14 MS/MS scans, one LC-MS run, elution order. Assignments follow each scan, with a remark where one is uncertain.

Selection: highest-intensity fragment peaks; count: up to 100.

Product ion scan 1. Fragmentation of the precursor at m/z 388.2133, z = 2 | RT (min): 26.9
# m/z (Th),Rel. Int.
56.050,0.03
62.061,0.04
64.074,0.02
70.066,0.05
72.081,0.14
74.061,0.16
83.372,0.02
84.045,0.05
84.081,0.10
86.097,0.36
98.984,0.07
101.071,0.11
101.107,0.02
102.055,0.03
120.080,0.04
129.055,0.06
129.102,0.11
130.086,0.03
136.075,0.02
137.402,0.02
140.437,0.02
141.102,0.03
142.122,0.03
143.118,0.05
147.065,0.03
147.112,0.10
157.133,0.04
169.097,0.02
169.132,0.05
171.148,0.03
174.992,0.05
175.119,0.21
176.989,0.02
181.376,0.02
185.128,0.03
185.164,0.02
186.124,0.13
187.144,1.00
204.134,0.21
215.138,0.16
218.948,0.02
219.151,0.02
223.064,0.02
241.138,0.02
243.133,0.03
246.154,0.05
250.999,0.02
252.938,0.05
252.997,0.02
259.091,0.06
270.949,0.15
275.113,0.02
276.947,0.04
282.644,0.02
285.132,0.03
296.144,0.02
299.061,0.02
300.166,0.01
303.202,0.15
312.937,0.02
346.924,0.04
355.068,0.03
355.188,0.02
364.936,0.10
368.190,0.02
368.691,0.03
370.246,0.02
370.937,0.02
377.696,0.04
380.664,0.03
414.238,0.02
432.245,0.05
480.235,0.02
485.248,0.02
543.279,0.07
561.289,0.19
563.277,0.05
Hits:
  TLEEVGK, probability 0.99
Share of listed intensity explained: 60%
Backbone bonds with an ion: 5 of 6
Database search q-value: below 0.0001
Stretches of unproven order: T1-L2
Peak identities: 187.144 a2 | 86.097 imm. L/I | 204.134 y2 | 561.289 y5 | 74.061 a1 | 215.138 b2 | 303.202 y3 | 72.081 imm. V | 186.124 y2-H2O | 129.102 y1-H2O | 84.081 imm. K-NH3 | 147.112 y1 | 543.279 y5-H2O | 259.091 internal EE | 432.245 y4 | 84.045 imm. E-H2O | 243.133 internal LE | 130.086 y1-NH3 | 102.055 imm. E | 414.238 y4-H2O | 101.107 imm. K

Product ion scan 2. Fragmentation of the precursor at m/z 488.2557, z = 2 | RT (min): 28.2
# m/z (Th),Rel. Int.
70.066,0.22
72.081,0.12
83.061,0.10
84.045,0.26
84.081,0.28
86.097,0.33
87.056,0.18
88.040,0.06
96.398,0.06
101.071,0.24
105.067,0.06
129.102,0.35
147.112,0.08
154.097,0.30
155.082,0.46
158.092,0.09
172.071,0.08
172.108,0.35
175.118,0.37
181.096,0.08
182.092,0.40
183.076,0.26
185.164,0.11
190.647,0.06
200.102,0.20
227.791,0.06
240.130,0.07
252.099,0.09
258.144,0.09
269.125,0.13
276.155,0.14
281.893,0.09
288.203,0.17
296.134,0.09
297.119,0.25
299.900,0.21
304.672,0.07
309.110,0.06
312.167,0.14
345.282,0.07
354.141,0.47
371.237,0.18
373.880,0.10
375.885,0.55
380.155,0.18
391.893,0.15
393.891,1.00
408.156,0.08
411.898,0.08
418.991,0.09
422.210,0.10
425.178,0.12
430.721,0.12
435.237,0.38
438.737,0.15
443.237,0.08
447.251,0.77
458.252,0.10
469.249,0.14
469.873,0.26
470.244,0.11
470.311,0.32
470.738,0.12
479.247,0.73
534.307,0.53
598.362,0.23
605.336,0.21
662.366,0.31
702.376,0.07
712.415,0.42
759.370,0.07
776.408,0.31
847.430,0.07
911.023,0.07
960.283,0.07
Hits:
  QANGAVM[Oxidation]IR, probability 0.99
Share of listed intensity explained: 47%
Backbone bonds with an ion: 8 of 8
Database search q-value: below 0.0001
Stretches of unproven order: none
Peak identities: 479.247 p-H2O 2+ | 534.307 y4 | 354.141 b4-NH3 | 182.092 b2-H2O | 435.237 y3 | 175.118 y1 | 172.108 a2 | 86.097 imm. L/I | 470.311 y4-CH4SO | 662.366 y6 | 776.408 y7 | 183.076 b2-NH3 | 84.045 imm. Q-NH3 | 297.119 b3-NH3 | 101.071 a1 | 598.362 y6-CH4SO | 605.336 y5 | 200.102 b2 | 371.237 y3-CH4SO | 87.056 imm. N | 288.203 y2 | 72.081 imm. V | 425.178 b5-NH3 | 296.134 b3-H2O | 158.092 y1-NH3 | 759.370 y7-NH3 | 847.430 y8

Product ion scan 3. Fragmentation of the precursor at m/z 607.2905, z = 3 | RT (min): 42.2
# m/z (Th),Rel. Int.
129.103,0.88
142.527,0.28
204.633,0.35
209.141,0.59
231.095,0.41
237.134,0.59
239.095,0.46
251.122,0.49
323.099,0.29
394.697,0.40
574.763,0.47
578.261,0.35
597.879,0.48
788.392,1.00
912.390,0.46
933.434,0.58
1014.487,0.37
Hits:
  KAGVDM[Oxidation]TSPEPIEAAC[Carbamidomethyl]K, probability 0.60
Peak identities: 788.392 y7 | 129.103 y1-H2O | 394.697 y7 2+ | 1014.487 y9 | 578.261 y5

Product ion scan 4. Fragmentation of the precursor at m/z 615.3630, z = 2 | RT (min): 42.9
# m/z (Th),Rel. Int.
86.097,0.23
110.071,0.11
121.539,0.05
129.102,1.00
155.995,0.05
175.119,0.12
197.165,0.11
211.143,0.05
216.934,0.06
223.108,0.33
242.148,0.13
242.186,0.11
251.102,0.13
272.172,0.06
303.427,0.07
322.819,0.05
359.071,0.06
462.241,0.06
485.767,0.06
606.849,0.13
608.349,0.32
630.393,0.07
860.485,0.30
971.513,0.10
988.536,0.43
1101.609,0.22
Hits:
  KIQTETQLLR, probability 0.99
Share of listed intensity explained: 43%
Backbone bonds with an ion: 5 of 9
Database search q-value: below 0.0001
Stretches of unproven order: T4-E5, T6-L9
Peak identities: 988.536 y8 | 860.485 y7 | 86.097 imm. L/I | 1101.609 y9 | 242.148 internal IQ | 606.849 p-NH3 2+ | 175.119 y1 | 242.186 b2 | 971.513 y8-NH3 | 630.393 y5 | 485.767 y8-H2O 2+

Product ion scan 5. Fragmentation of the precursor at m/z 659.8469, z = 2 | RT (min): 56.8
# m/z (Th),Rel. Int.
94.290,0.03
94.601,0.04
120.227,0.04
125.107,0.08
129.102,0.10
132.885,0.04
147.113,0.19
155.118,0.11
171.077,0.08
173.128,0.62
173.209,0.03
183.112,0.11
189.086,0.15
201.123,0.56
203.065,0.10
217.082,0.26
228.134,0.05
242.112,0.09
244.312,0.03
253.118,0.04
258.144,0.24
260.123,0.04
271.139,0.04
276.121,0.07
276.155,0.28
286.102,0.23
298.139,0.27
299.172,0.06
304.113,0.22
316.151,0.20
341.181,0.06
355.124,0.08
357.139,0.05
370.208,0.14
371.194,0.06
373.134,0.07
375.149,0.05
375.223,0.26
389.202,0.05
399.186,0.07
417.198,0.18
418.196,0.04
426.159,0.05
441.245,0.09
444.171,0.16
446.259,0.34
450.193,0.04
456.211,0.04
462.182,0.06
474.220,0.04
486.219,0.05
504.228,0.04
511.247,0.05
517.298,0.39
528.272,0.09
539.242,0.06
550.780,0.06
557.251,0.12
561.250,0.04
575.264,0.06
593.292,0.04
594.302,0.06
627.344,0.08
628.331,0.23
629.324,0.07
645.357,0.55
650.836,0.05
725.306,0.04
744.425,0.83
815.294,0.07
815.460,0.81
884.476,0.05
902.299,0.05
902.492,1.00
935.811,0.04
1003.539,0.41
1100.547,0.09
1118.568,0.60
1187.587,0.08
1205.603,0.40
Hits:
  LSDTSAVQAAVEK, probability 0.99
Share of listed intensity explained: 86%
Backbone bonds with an ion: 12 of 12
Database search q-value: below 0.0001
Stretches of unproven order: none
Peak identities: 902.492 y9 | 744.425 y7 | 815.460 y8 | 173.128 a2 | 1118.568 y11 | 201.123 b2 | 645.357 y6 | 1003.539 y10 | 1205.603 y12 | 517.298 y5 | 446.259 y4 | 276.155 y2 | 298.139 b3-H2O | 217.082 internal DT | 375.223 y3 | 258.144 y2-H2O | 628.331 y6-NH3 | 286.102 internal SDT-H2O | 304.113 internal SDT | 316.151 b3 | 147.113 y1 | 417.198 b4 | 189.086 internal TS | 370.208 internal AVQA | 557.251 b6-H2O | 183.112 b2-H2O | 203.065 internal SD | 129.102 y1-H2O | 242.112 internal TSA-H2O | 1100.547 y11-H2O | 627.344 y6-H2O | 1187.587 y12-H2O | 171.077 internal TS-H2O | 399.186 b4-H2O | 575.264 b6 | 299.172 internal AVQ | 594.302 y12-H2O 2+ | 371.194 internal AAVE | 550.780 y11-H2O 2+ | 375.149 internal DTSA | 884.476 y9-H2O | 389.202 a4 | 228.134 internal VQ | 650.836 p-H2O 2+ | 486.219 b5-H2O | 271.139 internal QAA | 504.228 b5 | 260.123 internal TSA

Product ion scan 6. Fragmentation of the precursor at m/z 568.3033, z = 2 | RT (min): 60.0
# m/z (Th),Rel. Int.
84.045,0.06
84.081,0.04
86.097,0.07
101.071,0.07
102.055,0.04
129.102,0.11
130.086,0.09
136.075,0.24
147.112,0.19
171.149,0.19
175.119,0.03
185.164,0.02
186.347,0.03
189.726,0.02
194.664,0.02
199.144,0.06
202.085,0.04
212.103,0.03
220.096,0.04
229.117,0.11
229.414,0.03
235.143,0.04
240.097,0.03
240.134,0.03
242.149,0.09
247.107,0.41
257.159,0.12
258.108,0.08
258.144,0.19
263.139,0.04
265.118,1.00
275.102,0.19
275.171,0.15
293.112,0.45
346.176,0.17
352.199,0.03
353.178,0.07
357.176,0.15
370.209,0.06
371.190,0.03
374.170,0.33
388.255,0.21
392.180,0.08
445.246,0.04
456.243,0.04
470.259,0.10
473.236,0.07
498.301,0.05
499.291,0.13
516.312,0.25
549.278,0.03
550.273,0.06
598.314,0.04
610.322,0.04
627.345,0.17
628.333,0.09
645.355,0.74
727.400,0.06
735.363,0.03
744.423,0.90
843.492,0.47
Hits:
  EYVVEQLQK, probability 0.99
Share of listed intensity explained: 87%
Backbone bonds with an ion: 7 of 8
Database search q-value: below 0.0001
Stretches of unproven order: E1-Y2
Peak identities: 265.118 a2 | 744.423 y6 | 645.355 y5 | 843.492 y7 | 293.112 b2 | 374.170 b3-H2O | 516.312 y4 | 136.075 imm. Y | 388.255 y3 | 275.102 b2-H2O | 147.112 y1 | 258.144 y2-NH3 | 171.149 internal VV-CO | 627.345 y5-H2O | 275.171 y2 | 357.176 internal VEQ | 499.291 y4-NH3 | 257.159 y2-H2O | 229.117 internal VE | 129.102 y1-H2O | 470.259 internal VEQL | 242.149 internal QL | 628.333 y5-NH3 | 130.086 y1-NH3 | 258.108 internal EQ | 392.180 b3 | 86.097 imm. L/I | 353.178 internal EQL-H2O | 101.071 imm. Q | 473.236 b4-H2O | 199.144 internal VV | 727.400 y6-NH3 | 84.045 imm. E-H2O | 370.209 internal QLQ | 498.301 y4-H2O | 102.055 a1 | 84.081 imm. K-NH3 | 263.139 internal YV | 235.143 internal YV-CO | 456.243 internal VVEQ | 240.097 internal EQ-H2O | 371.190 internal EQL

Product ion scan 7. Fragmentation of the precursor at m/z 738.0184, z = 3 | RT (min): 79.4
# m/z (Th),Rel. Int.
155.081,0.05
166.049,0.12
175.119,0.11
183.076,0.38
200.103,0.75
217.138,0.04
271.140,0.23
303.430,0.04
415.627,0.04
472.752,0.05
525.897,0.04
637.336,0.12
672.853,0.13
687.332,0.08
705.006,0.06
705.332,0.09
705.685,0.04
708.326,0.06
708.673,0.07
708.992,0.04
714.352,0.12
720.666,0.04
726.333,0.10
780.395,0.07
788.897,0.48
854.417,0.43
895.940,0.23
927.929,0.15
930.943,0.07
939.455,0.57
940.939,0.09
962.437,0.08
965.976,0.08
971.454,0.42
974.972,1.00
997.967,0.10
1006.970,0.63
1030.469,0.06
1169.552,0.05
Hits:
  AQASM[Oxidation]MTMASLEMTNPAVRR, probability 0.85
Share of listed intensity explained: 80%
Backbone bonds with an ion: 9 of 19
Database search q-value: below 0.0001
Stretches of unproven order: A1-Q2, T7-M8, S10-E12, M13-R19
Peak identities: 974.972 y18-CH4SO 2+ | 200.103 b2 | 1006.970 y18 2+ | 939.455 y17-CH4SO 2+ | 788.897 y14 2+ | 854.417 y15 2+ | 971.454 y17 2+ | 183.076 b2-NH3 | 895.940 y16-CH4SO 2+ | 271.140 b3 | 927.929 y16 2+ | 672.853 y12 2+ | 637.336 y11 2+ | 175.119 y1 | 997.967 y18-H2O 2+ | 962.437 y17-H2O 2+ | 472.752 y8 2+

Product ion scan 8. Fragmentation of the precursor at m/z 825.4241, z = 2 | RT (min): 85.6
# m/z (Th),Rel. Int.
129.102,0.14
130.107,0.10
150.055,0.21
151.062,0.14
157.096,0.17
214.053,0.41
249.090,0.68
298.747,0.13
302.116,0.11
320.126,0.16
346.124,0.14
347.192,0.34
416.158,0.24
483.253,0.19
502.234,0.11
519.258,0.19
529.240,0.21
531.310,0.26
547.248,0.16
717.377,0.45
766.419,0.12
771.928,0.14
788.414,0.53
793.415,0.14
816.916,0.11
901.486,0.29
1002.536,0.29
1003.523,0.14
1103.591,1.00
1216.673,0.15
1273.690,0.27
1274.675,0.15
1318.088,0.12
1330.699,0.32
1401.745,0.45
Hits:
  TM[Oxidation]AGGITTIAGEAIAEK, probability 0.99
Share of listed intensity explained: 75%
Backbone bonds with an ion: 11 of 16
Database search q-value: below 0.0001
Stretches of unproven order: T1-M2, G11-E12, A13-I14, A15-K17
Peak identities: 1103.591 y11 | 249.090 b2 | 788.414 y8 | 1401.745 y15 | 717.377 y7 | 347.192 y3 | 1330.699 y14 | 901.486 y9 | 1002.536 y10 | 1273.690 y13 | 531.310 y5 | 416.158 b5-H2O | 529.240 b6-H2O | 483.253 b6-CH4SO | 519.258 a6 | 547.248 b6 | 320.126 b3 | 1216.673 y12 | 129.102 y1-H2O | 302.116 b3-H2O | 816.916 p-NH3 2+

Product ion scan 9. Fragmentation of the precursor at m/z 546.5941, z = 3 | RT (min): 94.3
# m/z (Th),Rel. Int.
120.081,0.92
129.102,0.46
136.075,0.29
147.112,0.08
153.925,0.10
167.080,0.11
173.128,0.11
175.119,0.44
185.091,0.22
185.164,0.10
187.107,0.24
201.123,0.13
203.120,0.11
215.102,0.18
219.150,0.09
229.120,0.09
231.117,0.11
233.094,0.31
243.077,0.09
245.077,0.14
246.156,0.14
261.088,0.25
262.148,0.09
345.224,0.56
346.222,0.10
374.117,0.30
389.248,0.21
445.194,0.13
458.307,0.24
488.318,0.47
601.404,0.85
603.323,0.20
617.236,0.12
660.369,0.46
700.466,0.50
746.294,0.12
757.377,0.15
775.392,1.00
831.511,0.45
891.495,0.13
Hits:
  LDDEGSFVDDSIVAR, probability 0.99
Share of listed intensity explained: 46%
Backbone bonds with an ion: 8 of 14
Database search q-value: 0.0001
Stretches of unproven order: L1-D2, D3-S6, F7-V8, D10-S11
Peak identities: 775.392 y7 | 120.081 imm. F | 345.224 y3 | 660.369 y6 | 175.119 y1 | 187.107 internal VD-CO | 458.307 y4 | 215.102 internal VD | 757.377 y7-H2O | 245.077 internal DE | 246.156 y2 | 201.123 a2 | 617.236 b6 | 746.294 b7-H2O | 229.120 b2

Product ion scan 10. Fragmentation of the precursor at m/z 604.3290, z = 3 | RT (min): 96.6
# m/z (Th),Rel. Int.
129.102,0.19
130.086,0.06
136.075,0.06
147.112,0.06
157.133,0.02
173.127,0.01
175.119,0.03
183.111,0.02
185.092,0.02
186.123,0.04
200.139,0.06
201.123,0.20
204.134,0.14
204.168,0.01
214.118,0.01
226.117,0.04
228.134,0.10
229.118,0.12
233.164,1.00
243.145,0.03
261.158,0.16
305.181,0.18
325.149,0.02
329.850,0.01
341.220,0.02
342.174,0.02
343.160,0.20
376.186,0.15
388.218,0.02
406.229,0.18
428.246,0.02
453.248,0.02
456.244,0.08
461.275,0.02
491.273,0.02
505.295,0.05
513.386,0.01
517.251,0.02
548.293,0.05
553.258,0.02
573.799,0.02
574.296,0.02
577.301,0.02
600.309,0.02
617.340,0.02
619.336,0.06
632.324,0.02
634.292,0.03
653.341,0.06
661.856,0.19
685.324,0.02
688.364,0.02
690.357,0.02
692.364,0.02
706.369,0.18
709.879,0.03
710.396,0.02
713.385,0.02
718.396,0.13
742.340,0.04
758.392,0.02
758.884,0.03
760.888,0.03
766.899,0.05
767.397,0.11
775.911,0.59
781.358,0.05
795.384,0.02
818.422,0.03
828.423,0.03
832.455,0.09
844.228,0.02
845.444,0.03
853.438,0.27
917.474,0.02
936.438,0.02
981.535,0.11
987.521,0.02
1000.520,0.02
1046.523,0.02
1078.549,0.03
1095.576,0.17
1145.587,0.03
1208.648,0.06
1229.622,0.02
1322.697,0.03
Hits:
  FIDINLNKFSNVTTGK, probability 0.99
Share of listed intensity explained: 85%
Backbone bonds with an ion: 15 of 15
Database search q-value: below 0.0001
Stretches of unproven order: none
Peak identities: 233.164 a2 | 775.911 y14 2+ | 853.438 y8 | 343.160 internal DIN | 201.123 internal VT | 129.102 y1-H2O | 661.856 y12 2+ | 406.229 y4 | 305.181 y3 | 706.369 y7 | 1095.576 y10 | 261.158 b2 | 376.186 b3 | 204.134 y2 | 718.396 y13 2+ | 229.118 internal ID | 981.535 y9 | 767.397 y14-NH3 2+ | 228.134 internal IN | 832.455 y15 2+ | 456.244 internal IDIN | 1208.648 y11 | 147.112 y1 | 200.139 internal IN-CO | 619.336 y6 | 130.086 y1-NH3 | 653.341 y12-NH3 2+ | 505.295 y5 | 766.899 y14-H2O 2+ | 548.293 y10 2+ | 186.123 y2-H2O | 1078.549 y10-NH3 | 243.145 b2-H2O | 1322.697 y12 | 709.879 y13-NH3 2+ | 688.364 y7-H2O | 491.273 y9 2+ | 388.218 y4-H2O | 341.220 internal INL | 342.174 internal NLN | 183.111 internal VT-H2O | 214.118 internal NV | 173.127 internal VT-CO

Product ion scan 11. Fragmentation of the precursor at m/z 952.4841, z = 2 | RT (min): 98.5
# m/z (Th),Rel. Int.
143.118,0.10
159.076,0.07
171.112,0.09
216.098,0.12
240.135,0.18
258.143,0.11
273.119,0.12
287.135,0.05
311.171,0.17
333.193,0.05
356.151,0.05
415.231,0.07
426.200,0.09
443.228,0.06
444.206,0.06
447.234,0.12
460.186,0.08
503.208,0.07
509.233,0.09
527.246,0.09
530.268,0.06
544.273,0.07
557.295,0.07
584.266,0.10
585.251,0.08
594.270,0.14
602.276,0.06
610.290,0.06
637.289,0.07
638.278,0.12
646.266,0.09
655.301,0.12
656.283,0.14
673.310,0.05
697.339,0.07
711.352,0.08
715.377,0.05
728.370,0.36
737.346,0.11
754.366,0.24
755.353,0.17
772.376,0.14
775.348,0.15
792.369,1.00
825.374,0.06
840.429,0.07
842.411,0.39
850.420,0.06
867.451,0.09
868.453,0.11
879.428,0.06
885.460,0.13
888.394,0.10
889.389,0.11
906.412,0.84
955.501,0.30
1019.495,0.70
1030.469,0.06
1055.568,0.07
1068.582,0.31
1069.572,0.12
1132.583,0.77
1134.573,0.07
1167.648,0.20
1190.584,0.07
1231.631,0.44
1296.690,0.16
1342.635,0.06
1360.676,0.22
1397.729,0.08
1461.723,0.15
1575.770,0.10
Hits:
  GLSANTEVIINPTM[Oxidation]NWK, probability 0.99
Share of listed intensity explained: 84%
Backbone bonds with an ion: 13 of 16
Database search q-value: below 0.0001
Stretches of unproven order: G1-L2, P12-T13, W16-K17
Peak identities: 792.369 y6 | 906.412 y7 | 1132.583 y9 | 1019.495 y8 | 1231.631 y10 | 842.411 y7-CH4SO | 728.370 y6-CH4SO | 1068.582 y9-CH4SO | 955.501 y8-CH4SO | 754.366 b8-H2O | 1360.676 y11 | 1167.648 y10-CH4SO | 240.135 b3-H2O | 311.171 b4-H2O | 755.353 b8-NH3 | 1296.690 y11-CH4SO | 775.348 y6-NH3 | 1461.723 y12 | 594.270 y4 | 772.376 b8 | 656.283 b7-NH3 | 885.460 b9 | 216.098 internal NT | 273.119 internal SAN | 447.234 y3 | 655.301 b7-H2O | 889.389 y7-NH3 | 258.143 b3 | 868.453 b9-NH3 | 888.394 y7-H2O | 143.118 a2 | 1575.770 y13 | 867.451 b9-H2O | 646.266 internal PTM[Oxidation]NW | 426.200 b5-NH3 | 171.112 b2 | 527.246 b6-NH3 | 460.186 internal NPTM[Oxidation] | 544.273 b6 | 415.231 a5 | 159.076 internal SA | 443.228 b5 | 530.268 y4-CH4SO | 444.206 internal NTEV | 673.310 b7 | 333.193 y2 | 287.135 internal ANT

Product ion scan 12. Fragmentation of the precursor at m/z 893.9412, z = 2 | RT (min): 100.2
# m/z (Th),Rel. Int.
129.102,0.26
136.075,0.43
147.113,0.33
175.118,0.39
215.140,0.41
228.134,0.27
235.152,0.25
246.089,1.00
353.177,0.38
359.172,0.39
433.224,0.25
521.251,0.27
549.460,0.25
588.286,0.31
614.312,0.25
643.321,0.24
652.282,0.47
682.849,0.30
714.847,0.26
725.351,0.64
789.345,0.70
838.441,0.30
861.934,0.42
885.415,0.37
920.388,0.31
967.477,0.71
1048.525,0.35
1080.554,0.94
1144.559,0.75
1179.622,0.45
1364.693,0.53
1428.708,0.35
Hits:
  MNIGQVLELHMGM[Oxidation]AAR, probability 0.85
Share of listed intensity explained: 64%
Backbone bonds with an ion: 7 of 15
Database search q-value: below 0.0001
Stretches of unproven order: M1-N2, G4-V6, L7-L9, G12-A15
Peak identities: 246.089 b2 | 1080.554 y10-CH4SO | 1144.559 y10 | 967.477 y9-CH4SO | 789.345 y7 | 725.351 y7-CH4SO | 652.282 y6 | 1179.622 y11-CH4SO | 861.934 p-CH4SO 2+ | 359.172 b3 | 175.118 y1 | 885.415 p-NH3 2+ | 1428.708 y13 | 588.286 y6-CH4SO | 521.251 y5 | 714.847 y13 2+ | 643.321 b6

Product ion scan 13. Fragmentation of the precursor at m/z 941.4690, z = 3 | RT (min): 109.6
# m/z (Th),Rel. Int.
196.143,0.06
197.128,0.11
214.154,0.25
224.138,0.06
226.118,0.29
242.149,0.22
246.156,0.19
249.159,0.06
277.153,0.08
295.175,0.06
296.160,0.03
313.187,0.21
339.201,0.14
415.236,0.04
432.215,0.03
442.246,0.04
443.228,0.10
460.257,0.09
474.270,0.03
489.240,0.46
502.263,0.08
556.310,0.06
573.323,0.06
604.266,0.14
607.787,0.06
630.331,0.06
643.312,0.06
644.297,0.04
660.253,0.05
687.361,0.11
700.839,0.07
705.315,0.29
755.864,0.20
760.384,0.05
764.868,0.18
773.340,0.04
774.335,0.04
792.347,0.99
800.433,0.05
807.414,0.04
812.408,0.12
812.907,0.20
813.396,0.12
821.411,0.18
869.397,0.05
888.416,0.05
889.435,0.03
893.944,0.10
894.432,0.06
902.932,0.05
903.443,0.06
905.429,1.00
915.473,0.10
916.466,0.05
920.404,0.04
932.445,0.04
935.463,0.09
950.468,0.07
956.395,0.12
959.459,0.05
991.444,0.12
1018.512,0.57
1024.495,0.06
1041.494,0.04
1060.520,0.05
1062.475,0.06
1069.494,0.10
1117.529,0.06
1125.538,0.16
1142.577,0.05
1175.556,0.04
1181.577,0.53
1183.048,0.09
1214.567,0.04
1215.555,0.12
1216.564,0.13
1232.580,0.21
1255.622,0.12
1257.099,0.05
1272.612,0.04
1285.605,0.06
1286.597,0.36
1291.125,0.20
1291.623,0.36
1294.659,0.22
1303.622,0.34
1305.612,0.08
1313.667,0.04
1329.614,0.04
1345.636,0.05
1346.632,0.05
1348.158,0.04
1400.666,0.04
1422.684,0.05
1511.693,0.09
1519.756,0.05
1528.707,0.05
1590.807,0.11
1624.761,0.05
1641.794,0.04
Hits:
  QLAFISDREGDAPQLYILSTDGGEAR, probability 0.99
Share of listed intensity explained: 81%
Backbone bonds with an ion: 18 of 25
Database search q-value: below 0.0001
Stretches of unproven order: Q1-L2, S6-D7, R8-D11, G23-E24, A25-R26
Peak identities: 905.429 y9 | 792.347 y8 | 1018.512 y10 | 1181.577 y11 | 489.240 y5 | 1286.597 b12-NH3 | 1291.623 y24 2+ isotope | 1303.622 b12 | 226.118 internal PQ | 705.315 y7 | 214.154 a2 | 1294.659 y12 | 242.149 b2 | 1232.580 b11 | 313.187 b3 | 755.864 b14-H2O 2+ | 1291.125 y24 2+ | 812.907 b15-NH3 2+ | 246.156 y2 | 821.411 b15 2+ | 764.868 b14 2+ | 1125.538 y21 2+ | 604.266 y6 | 339.201 internal PQL | 1216.564 b11-NH3 isotope | 1215.555 b11-NH3 | 1255.622 y23 2+ | 812.408 b15-H2O 2+ | 1590.807 y15 | 443.228 b4-NH3 | 893.944 b16-H2O 2+ | 1511.693 b14-NH3 | 935.463 p-H2O 3+ | 460.257 b4 | 502.263 internal PQLY | 277.153 internal LY | 950.468 b17-H2O 2+ | 700.839 b13 2+ | 249.159 internal LY-CO | 1285.605 b12-H2O | 607.787 b11-H2O 2+ | 224.138 b2-H2O | 894.432 b16-NH3 2+ | 295.175 b3-H2O | 556.310 b5-NH3 | 643.312 b12-H2O 2+ | 1024.495 y19 2+ | 888.416 y9-NH3 | 760.384 y14 2+ | 1519.756 y14 | 902.932 b16 2+ | 1641.794 b15 | 774.335 y8-H2O | 442.246 b4-H2O | 1214.567 b11-H2O | 1400.666 b13 | 432.215 y4 | 296.160 b3-NH3

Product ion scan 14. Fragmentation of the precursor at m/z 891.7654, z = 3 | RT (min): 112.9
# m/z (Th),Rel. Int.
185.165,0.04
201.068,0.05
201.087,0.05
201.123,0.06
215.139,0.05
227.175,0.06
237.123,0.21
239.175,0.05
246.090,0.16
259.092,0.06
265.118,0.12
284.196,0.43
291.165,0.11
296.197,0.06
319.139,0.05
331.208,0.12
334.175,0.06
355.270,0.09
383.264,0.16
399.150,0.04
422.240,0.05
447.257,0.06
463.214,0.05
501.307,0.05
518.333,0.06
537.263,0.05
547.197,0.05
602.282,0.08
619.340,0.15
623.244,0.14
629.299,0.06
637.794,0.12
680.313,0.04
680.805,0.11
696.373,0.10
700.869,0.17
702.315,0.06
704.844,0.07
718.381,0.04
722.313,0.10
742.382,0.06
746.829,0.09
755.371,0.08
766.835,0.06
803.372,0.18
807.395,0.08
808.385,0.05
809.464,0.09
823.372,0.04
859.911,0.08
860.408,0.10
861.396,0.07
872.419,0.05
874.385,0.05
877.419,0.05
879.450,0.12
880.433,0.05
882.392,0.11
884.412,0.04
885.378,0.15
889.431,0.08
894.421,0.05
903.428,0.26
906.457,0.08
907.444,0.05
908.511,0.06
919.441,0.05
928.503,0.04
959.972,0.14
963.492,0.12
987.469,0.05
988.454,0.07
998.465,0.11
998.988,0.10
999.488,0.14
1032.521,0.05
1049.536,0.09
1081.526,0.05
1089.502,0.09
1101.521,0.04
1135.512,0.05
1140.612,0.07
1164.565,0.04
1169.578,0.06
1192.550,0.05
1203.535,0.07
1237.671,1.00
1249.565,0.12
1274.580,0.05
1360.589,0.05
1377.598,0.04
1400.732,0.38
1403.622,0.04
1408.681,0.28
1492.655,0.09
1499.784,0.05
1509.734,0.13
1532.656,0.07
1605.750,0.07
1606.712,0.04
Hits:
  MNFGNIATAMITPFDNKGNVDFQK, probability 0.90
Share of listed intensity explained: 16%
Backbone bonds with an ion: 11 of 23
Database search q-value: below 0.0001
Stretches of unproven order: M1-N2, F3-I6, T8-A9, M10-I11, P13-F14, N16-K17, G18-V20, F22-K24
Peak identities: 1408.681 y12 | 246.090 b2 | 999.488 y18 2+ isotope | 1509.734 b14 | 963.492 y17 2+ | 998.988 y18 2+ | 1049.536 y9 | 755.371 y13 2+ | 807.395 y7 | 704.844 y12 2+ | 422.240 y3 | 537.263 y4 | 1032.521 y9-NH3 | 877.419 y15 2+ | 547.197 b5-NH3 | 1164.565 b11 | 1606.712 b15-H2O

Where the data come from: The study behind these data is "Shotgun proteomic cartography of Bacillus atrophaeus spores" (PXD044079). Taxon: Bacillus atrophaeus ATCC 9372. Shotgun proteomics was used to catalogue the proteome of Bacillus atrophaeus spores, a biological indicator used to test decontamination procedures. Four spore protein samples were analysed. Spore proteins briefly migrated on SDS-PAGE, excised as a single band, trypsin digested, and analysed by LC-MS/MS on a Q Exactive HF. The protein sample was treated with trypsin for digestion. The instrument was Q Exactive HF.